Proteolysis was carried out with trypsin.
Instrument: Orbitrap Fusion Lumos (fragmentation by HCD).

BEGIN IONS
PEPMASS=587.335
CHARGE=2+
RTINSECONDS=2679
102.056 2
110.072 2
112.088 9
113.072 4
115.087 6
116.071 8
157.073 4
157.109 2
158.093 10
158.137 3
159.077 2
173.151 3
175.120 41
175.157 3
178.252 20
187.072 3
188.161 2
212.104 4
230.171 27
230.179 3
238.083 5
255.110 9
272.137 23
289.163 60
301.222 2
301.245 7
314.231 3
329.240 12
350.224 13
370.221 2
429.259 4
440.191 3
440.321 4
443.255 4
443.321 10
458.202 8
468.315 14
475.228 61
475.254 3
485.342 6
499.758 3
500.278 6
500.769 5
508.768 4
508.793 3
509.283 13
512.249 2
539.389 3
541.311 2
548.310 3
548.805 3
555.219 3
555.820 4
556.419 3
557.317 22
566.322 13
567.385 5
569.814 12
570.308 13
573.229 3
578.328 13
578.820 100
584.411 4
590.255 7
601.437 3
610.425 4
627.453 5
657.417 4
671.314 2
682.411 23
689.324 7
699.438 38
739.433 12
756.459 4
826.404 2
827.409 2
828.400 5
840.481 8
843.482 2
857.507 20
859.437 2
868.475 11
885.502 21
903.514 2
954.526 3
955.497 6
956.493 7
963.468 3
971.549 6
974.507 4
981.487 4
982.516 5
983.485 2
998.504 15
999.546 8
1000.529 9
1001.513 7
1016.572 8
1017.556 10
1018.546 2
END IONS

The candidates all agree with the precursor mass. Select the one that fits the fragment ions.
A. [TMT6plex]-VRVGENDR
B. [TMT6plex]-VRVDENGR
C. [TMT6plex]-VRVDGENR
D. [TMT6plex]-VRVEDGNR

Choice C ([TMT6plex]-VRVDGENR). Matched b and y ions by option: 8 for A, 11 for B, 15 for C and 11 for D.

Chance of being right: 99%
Peak labels: {"Imm-E": 102.056, "Imm-R-NH3": 112.088, "y1-H2O+": 157.109, "y1-NH3+": 158.093, "int(GE-CO)": 159.077, "y1+": 175.120, "int(GE)": 187.072, "intact tag": 230.171, "y2-NH3+": 272.137, "y2+": 289.163, "a1+": 301.245, "b1+": 329.240, "b4++": 350.224, "b5-NH3++": 370.221, "b6++": 443.255, "y4-NH3+": 458.202, "b2-NH3+": 468.315, "y4+": 475.228, "b2+": 485.342, "b7++": 500.278, "a3+": 556.419, "b3-NH3+": 567.385, "y5-NH3+": 573.229, "precursor-H2O++": 578.328, "precursor-NH3++": 578.820, "b3+": 584.411, "y5+": 590.255, "y6-H2O+": 671.314, "b4-NH3+": 682.411, "y6+": 689.324, "b4+": 699.438, "b5-NH3+": 739.433, "b5+": 756.459, "y7-H2O+": 827.409, "y7-NH3+": 828.400, "a6+": 857.507, "b6-NH3+": 868.475, "b6+": 885.502, "a7+": 971.549, "b7-NH3+": 982.516, "b7+": 999.546}